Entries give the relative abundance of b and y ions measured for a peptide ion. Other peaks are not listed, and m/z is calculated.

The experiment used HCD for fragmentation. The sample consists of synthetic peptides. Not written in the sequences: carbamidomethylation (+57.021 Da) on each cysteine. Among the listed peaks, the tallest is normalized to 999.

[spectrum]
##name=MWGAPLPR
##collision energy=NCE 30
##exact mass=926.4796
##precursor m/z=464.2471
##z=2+
mz | rel. int. | assignment
175.119 | 29 | y1
241.658 | 25 | y4^2+
272.172 | 38 | y2
318.127 | 114 | b2
375.149 | 133 | b3
385.256 | 8 | y3
398.727 | 9 | y7^2+
446.186 | 16 | b4
482.309 | 378 | y4
553.346 | 62 | y5
610.367 | 999 | y6
796.446 | 214 | y7

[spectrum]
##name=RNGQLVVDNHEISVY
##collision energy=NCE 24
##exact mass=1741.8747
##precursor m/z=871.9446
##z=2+
mz | rel. int. | assignment
281.150 | 14 | y2
456.231 | 15 | b4
481.266 | 21 | y4
567.294 | 109 | b10^2+
569.315 | 33 | b5
610.308 | 15 | y5
631.815 | 844 | b11^2+
668.384 | 86 | b6
688.357 | 999 | b12^2+
731.873 | 581 | b13^2+
747.367 | 25 | y6
781.408 | 453 | b14^2+
861.410 | 66 | y7
882.479 | 157 | b8
976.437 | 36 | y8
996.522 | 58 | b9
1133.581 | 52 | b10
1174.574 | 14 | y10
1262.624 | 38 | b11

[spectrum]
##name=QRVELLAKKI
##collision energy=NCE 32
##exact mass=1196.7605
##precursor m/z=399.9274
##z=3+
mz | rel. int. | assignment
132.102 | 40 | y1
143.087 | 8 | b2^2+
192.621 | 11 | b3^2+
230.168 | 29 | y4^2+
257.143 | 89 | b4^2+
260.197 | 419 | y2
285.167 | 97 | b2
286.710 | 64 | y5^2+
313.685 | 18 | b5^2+
343.252 | 10 | y6^2+
384.235 | 64 | b3
388.292 | 136 | y3
457.308 | 4 | y8^2+
459.329 | 326 | y4
513.278 | 999 | b4
533.840 | 37 | b9^2+
572.413 | 145 | y5
626.362 | 546 | b5
685.497 | 25 | y6
739.446 | 71 | b6
810.483 | 93 | b7
938.578 | 47 | b8

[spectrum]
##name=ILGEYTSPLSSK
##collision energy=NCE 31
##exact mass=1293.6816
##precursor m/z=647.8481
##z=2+
mz | rel. int. | assignment
147.113 | 122 | y1
227.175 | 395 | b2
234.145 | 34 | y2
284.197 | 105 | b3
321.177 | 103 | y3
413.239 | 40 | b4
441.732 | 12 | y8^2+
531.314 | 407 | y5
591.306 | 287 | y11^2+
618.346 | 217 | y6
719.393 | 287 | y7
882.457 | 336 | y8
1011.499 | 81 | y9
1068.521 | 999 | y10
1181.605 | 164 | y11

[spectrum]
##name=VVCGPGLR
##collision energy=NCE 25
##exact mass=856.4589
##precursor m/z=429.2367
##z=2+
mz | rel. int. | assignment
175.119 | 15 | y1
199.144 | 229 | b2
221.642 | 22 | y4^2+
330.168 | 241 | y6^2+
345.224 | 7 | y3
359.175 | 56 | b3
379.703 | 98 | y7^2+
416.196 | 7 | b4
442.277 | 91 | y4
499.299 | 285 | y5
659.329 | 999 | y6
758.398 | 77 | y7